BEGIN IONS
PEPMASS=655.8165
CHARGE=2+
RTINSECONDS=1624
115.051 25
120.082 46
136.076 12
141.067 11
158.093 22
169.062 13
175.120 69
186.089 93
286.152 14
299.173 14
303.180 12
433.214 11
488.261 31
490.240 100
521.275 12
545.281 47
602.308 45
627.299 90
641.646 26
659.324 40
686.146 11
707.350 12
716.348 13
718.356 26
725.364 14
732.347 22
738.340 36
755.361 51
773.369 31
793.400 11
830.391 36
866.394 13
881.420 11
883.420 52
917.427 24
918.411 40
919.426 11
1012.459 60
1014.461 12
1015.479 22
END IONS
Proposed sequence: ANIEQQHGNSGR [99%]
Chemical formula: C51H83N21O20
Protein match: Nuclear pore complex protein Nup50 (NUP50, Q9UKX7)
Residues: 195-206
Observed mass: 1309.618 Da
Fragment assignments: 175.120 = y1 +R, 433.214 = y4 +NSG, 490.240 = y5 +G, 627.299 = y6 +H, 755.361 = y7 +Q, 883.420 = y8 +Q, 1012.459 = y9 +E, 186.089 = b2 +AN, 299.173 = b3 +I, 738.340 = y7-NH3, 866.394 = y8-NH3, 169.062 = b2-NH3, 158.093 = a2

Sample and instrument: Species of origin: Homo sapiens. Tandem mass spectra were obtained by HCD.